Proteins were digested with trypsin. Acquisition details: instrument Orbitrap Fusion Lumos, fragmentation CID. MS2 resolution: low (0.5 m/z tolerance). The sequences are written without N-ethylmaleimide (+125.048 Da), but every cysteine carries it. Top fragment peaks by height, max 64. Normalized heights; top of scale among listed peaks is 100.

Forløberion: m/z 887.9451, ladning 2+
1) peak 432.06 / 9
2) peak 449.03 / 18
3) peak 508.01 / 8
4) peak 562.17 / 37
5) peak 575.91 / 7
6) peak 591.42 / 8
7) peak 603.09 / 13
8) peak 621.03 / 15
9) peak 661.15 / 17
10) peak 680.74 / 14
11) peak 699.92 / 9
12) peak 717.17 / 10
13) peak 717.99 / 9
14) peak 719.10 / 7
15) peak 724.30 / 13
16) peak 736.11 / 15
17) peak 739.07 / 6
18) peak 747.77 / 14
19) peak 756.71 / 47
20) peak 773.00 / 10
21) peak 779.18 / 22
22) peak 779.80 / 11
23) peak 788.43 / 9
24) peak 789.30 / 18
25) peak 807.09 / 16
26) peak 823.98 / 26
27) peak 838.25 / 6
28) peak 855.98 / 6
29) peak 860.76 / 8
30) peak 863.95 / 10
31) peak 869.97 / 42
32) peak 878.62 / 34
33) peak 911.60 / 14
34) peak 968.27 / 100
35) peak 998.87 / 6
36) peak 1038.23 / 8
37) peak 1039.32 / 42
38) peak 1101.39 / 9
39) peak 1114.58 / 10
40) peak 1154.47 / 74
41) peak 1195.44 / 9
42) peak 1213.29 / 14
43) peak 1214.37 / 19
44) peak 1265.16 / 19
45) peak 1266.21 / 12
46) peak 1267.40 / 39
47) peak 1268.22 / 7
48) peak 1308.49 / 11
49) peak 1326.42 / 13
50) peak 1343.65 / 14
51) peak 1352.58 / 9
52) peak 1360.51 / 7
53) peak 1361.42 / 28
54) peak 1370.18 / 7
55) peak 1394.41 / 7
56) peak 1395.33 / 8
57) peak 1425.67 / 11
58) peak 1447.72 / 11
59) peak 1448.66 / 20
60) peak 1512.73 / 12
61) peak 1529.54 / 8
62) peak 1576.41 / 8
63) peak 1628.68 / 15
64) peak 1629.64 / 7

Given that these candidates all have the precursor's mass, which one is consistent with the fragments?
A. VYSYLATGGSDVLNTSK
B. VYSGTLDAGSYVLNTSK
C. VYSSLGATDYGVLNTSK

B: VYSGTLDAGSYVLNTSK. In terms of matched b and y ions, the counts are 12 for A, 22 for B and 13 for C.

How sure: 99%
Identified fragments:
y(9): 968.27
y(11): 1154.47
y(15)^2: 756.71
y(10): 1039.32
y(12): 1267.40
y(5): 562.17
parent-H2O^2: 878.62
y(7): 823.98
a(8): 779.18
y(4): 449.03
b(8)-H2O: 789.30
y(6): 661.15
b(8): 807.09
b(7): 736.11
b(6): 621.03
b(16): 1628.68
b(12): 1213.29
b(6)-H2O: 603.09
b(13): 1326.42
y(15): 1512.73
y(14): 1425.67
b(13)-H2O: 1308.49
y(4)-NH3: 432.06
b(12)-H2O: 1195.44
b(5): 508.01
b(16) iso1: 1629.64
y(12) iso1: 1268.22
y(16)^2: 838.25